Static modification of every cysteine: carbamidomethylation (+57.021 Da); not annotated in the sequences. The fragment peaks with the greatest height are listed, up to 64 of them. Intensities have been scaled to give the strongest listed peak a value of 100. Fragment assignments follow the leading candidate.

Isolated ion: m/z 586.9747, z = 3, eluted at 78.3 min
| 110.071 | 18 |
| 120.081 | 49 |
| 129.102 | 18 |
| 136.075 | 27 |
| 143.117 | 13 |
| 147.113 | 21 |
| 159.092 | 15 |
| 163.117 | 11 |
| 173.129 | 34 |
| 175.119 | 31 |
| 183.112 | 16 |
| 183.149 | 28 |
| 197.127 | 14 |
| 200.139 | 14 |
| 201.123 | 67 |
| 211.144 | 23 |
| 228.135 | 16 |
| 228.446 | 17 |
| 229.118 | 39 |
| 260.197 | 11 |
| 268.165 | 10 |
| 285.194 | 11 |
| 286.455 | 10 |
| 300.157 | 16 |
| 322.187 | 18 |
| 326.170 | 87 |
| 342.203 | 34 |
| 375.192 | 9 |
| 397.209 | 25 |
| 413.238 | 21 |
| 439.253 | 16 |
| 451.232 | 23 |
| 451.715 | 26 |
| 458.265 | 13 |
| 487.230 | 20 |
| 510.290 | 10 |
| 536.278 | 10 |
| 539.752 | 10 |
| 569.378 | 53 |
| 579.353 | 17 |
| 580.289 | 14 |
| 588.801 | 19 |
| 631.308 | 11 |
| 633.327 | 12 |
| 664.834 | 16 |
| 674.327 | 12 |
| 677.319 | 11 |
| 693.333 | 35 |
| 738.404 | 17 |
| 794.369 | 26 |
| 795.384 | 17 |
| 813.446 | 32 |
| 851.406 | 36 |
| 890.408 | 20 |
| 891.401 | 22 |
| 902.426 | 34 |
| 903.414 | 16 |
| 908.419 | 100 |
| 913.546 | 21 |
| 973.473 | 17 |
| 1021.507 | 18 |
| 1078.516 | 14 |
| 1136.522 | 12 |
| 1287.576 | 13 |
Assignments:
120.081 imm F
175.119 y1
183.149 int. PL-CO
201.123 a2
211.144 int. PL
228.135 int. IGG
229.118 b2
300.157 int. DIA
322.187 y2
326.170 int. PLD
342.203 b3
397.209 int. DIAP
413.238 b4
439.253 int. PLDI
451.232 y3
510.290 b5
664.834 y12-H2O++
693.333 y5
738.404 b7
794.369 y6
851.406 y7
890.408 y8-H2O
891.401 y8-NH3
908.419 y8
1021.507 y9
1136.522 y10
Ranking:
1. LDIAPLDIGGTNQEFR (99%)
Precursor mass error: +4.2 ppm | Matched intensity: 55% | Taxon: Rattus norvegicus

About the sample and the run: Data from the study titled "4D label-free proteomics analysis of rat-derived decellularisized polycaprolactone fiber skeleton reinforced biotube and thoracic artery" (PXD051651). Biological source: Rattus norvegicus. Experimental condition: material: decellularized polycaprolactone fiber reinforced biotube. The digestion used trypsin. These are HCD spectra acquired on Orbitrap Fusion.